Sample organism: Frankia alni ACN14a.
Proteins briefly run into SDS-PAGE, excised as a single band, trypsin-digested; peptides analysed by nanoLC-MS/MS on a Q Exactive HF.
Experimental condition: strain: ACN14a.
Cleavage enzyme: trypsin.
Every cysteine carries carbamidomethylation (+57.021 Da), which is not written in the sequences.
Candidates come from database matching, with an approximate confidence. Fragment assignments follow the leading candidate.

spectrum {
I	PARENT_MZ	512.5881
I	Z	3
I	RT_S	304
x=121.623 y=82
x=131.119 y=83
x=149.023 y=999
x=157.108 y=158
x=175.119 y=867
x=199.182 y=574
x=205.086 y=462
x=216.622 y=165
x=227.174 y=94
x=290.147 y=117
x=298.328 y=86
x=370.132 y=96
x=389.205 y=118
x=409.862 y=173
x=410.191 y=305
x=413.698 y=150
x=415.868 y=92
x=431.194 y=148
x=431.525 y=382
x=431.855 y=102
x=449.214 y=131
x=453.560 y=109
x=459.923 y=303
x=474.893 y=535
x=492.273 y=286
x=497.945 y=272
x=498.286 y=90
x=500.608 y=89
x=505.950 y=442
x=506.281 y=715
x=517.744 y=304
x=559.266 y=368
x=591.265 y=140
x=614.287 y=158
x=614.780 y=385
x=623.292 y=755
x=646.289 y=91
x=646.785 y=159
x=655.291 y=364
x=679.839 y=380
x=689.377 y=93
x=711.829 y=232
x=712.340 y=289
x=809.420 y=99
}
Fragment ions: 175.12 y1; 290.15 y2; 712.34 y5; 413.70 y6(2+); 449.21 y7(2+); 517.74 y8(2+); 591.27 y9(2+); 655.29 y10(2+); 711.83 y11(2+); 474.89 y11(3+); 227.17 b2; 157.11 y1-H2O; 559.27 y9-CH4SO(2+); 623.29 y10-CH4SO(2+); 646.29 y10-H2O(2+); 646.79 y10-NH3(2+); 199.18 a2
Top candidate: ILQM[+15.9949]HANHREDR
Conf.: 0.99
Modified residues: oxidation on M4
Formula: C62H102N24O20S
Calculated mass: 1534.7423 Da
Cleavages seen: 9 of 11
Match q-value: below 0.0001
Protein's organism: Frankia alni
Measured neutral mass: 1534.742 Da
Order not shown by the fragments: H8-E10